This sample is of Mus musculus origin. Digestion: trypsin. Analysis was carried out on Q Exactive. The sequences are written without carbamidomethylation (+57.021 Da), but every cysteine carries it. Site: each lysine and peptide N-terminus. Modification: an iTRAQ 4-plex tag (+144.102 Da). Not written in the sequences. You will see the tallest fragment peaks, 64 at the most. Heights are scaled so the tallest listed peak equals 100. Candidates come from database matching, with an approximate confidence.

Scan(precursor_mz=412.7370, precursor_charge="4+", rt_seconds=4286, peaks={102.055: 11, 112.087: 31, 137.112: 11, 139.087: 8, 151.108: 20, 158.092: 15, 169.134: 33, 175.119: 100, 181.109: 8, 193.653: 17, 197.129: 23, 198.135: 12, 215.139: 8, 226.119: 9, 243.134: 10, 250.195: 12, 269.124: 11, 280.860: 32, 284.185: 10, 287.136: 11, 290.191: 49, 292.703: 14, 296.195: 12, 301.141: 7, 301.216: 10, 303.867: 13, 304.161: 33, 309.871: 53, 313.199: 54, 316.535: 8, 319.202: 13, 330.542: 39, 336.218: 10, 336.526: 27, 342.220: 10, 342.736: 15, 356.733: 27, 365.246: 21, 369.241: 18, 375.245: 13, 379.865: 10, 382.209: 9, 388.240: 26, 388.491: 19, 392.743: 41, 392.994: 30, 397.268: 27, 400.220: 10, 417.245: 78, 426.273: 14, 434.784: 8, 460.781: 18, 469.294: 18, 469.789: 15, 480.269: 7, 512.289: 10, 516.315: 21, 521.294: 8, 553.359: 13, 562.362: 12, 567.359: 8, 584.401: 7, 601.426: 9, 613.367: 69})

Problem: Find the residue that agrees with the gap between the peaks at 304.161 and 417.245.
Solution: Observed difference: 113.084. Matching residue: leucine or isoleucine (L/I). Residue mass: 113.084.

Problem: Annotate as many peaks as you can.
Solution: y1+ +R 175.119, y2+ +E 304.161, y3+ +L 417.245, y4+ +V 516.315, y5+ +P 613.367, b1++ +R 151.108, b4+ +LLG 584.401, b4++ 292.703, b5++ +Q 356.733, b6++ +R 434.784, b6+++ 290.191, y1-NH3+ 158.092, y2-NH3+ 287.136, y3-NH3+ 400.220, y9-H3PO4++ 512.289, b2-NH3+ 397.268, b6-NH3++ 426.273, b7-H3PO4++ 469.294, b9-H3PO4++ 567.359, prec-H3PO4++++ 388.240, int PV-CO 169.134, int PV 197.129, int LE-CO 215.139, int LE 243.134, imm. E 102.055, imm. R-NH3 112.087, prec-H3PO4++++ M+1 388.491

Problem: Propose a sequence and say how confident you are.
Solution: RLLGQRS(ph)PVLER
Match confidence: 0.99

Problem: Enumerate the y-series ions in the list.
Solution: y1, y2, y3, y4 and y5.

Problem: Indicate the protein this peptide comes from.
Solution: Synaptopodin (Synpo, Q8CC35), residues 529 to 540.

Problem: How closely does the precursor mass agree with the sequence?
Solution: Taking 412.7349 as the calculated m/z, the error equals +5.2 ppm.

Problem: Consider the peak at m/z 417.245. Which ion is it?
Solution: Assignment for m/z 417.245: y3+, i.e. the last 3 residues (LER), charge 1+.